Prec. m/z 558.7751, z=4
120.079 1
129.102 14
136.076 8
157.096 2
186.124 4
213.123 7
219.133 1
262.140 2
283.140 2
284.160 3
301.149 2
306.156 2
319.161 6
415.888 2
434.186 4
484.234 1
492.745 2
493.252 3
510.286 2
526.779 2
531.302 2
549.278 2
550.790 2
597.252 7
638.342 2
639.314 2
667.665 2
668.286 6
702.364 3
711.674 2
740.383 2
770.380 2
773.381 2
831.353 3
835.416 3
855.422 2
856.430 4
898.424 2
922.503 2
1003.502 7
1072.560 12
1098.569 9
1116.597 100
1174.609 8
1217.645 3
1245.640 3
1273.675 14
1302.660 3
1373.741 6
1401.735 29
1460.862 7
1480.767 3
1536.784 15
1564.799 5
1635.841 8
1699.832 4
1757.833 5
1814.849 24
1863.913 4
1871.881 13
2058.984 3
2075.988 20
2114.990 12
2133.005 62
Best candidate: VGPDGRLLRGHDQYAYDGKD
Reliability: 0.99
Modifications: none | Molecular formula: C96H146N30O32 | Matched intensity: 45% | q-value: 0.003 | Precursor neutral mass: 2231.071 Da | Order taken from the database: P3-D4, G5-D12, K19-D20
Fragment annotation:
120.079 1 n/a
129.102 14 a(2)
136.076 8 imm. Y
157.096 2 b(2)
186.124 4 GK internal
213.123 7 n/a
219.133 1 n/a
262.140 2 y(2)
283.140 2 b(6)-17^2+
284.160 3 n/a
301.149 2 y(3)-18
306.156 2 n/a
319.161 6 y(3)
415.888 2 n/a
434.186 4 y(4)
484.234 1 n/a
492.745 2 n/a
493.252 3 n/a
510.286 2 n/a
526.779 2 n/a
531.302 2 n/a
549.278 2 n/a
550.790 2 n/a
597.252 7 y(5)
638.342 2 n/a
639.314 2 n/a
667.665 2 n/a
668.286 6 y(6)
702.364 3 n/a
711.674 2 y(19)^3+
740.383 2 n/a
770.380 2 n/a
773.381 2 n/a
831.353 3 y(7)
835.416 3 n/a
855.422 2 n/a
856.430 4 n/a
898.424 2 n/a
922.503 2 n/a
1003.502 7 n/a
1072.560 12 n/a
1098.569 9 n/a
1116.597 100 n/a
1174.609 8 n/a
1217.645 3 n/a
1245.640 3 n/a
1273.675 14 b(12)
1302.660 3 n/a
1373.741 6 a(13)
1401.735 29 b(13)
1460.862 7 n/a
1480.767 3 n/a
1536.784 15 n/a
1564.799 5 b(14)
1635.841 8 b(15)
1699.832 4 n/a
1757.833 5 n/a
1814.849 24 n/a
1863.913 4 y(16)
1871.881 13 n/a
2058.984 3 n/a
2075.988 20 y(18)
2114.990 12 y(19)-18
2133.005 62 y(19)

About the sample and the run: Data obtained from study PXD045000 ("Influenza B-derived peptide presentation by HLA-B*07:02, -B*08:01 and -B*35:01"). Sampled organism(s): Homo sapiens. Sample conditions: strain: C1R.B*07:02; material: B-lymphoblastoid cells; genotype: transfected with HLA-B*07:02; treatment: uninfected; extract: HLA class I peptides immunopurified with W6/32 antibody; fraction: pool 4. The peptides were analyzed without enzymatic digestion. Instrument used: Q Exactive.